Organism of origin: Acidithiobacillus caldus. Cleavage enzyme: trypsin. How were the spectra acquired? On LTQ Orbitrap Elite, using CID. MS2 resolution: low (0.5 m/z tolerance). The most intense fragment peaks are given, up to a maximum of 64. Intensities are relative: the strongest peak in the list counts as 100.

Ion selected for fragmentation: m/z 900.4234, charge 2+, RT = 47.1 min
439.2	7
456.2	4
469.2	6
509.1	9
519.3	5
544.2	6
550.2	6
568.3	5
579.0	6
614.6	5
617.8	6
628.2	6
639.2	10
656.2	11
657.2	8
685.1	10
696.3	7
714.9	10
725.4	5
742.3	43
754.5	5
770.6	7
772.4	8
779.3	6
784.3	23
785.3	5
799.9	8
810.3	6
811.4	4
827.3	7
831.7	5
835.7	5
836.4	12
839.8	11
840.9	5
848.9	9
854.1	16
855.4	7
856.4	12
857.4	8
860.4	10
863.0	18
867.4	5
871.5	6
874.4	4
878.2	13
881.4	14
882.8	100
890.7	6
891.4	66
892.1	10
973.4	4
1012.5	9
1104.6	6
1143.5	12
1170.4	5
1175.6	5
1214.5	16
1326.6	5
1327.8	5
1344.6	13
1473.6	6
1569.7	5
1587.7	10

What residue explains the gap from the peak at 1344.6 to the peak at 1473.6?
The residue mass of glutamate (E) is 129.0, which matches the gap of 129.0.

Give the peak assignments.
| m/z | ion |
|---|---|
| 456.2 | y4 |
| 628.2 | y6 +GD |
| 784.3 | y7 +R |
| 1012.5 | y9 +LD |
| 1143.5 | y10 +M |
| 1214.5 | y11 +A |
| 714.9 | y13^2 +TL |
| 779.3 | y14^2 +E |
| 836.4 | y15^2 +I |
| 1344.6 | b12 |
| 1473.6 | b13 +E |
| 1587.7 | b14 +N |
| 863.0 | b15^2 +H |
| 439.2 | y4-17 |
| 881.4 | y8-18 |
| 568.3 | b5-18 |
| 639.2 | b6-18 |
| 1326.6 | b12-18 |
| 1569.7 | b14-18 |
| 891.4 | prec-18^2 |
| 892.1 | prec-17^2 |
| 785.3 | y7 M+1 |

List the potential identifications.
EIETLAMLDRGDENHG
Match confidence: 99%